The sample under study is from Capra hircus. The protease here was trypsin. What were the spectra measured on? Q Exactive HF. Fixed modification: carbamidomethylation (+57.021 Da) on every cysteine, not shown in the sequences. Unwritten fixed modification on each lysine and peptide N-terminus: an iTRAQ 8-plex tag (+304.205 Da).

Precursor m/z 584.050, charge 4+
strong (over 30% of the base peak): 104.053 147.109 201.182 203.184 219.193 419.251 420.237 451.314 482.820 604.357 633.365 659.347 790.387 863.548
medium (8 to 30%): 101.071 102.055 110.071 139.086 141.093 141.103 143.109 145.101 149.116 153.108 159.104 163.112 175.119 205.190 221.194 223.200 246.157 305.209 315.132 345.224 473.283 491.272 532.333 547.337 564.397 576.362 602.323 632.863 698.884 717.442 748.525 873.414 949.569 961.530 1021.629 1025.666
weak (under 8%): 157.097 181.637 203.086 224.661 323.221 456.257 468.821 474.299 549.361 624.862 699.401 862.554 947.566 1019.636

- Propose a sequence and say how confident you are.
  #1 NLKEGDMM[Oxidation]MGEQVAR: fairly high, 85%
#2 NLKEGDM[Oxidation]MMGEQVAR: very low, 10%

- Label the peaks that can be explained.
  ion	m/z
y1	175.119
y2	246.157
y3	345.224
y4	473.283
y5	602.323
y6	659.347
y7	790.387
b1	419.251
b2	532.333
b3^2	482.820
b4^2	547.337
b6^2	633.365
b7^2	698.884
y4-NH3	456.257
y8-CH4SO	873.414
b3-NH3^2	474.299
b6-NH3^2	624.862
immonium Q	101.071
immonium E	102.055
immonium M	104.053
intact tag	305.209

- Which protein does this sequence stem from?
  Prostaglandin reductase 1 (PTGR1, A0A452G837), residues 55 to 69.

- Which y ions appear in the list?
  y1, y2, y3, y4, y5, y6 and y7.

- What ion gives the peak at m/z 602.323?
  That peak, m/z 602.323, is y5: the last 5 residues (EQVAR), charge 1+.

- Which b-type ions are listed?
  b1, b2, b3, b4, b6 and b7.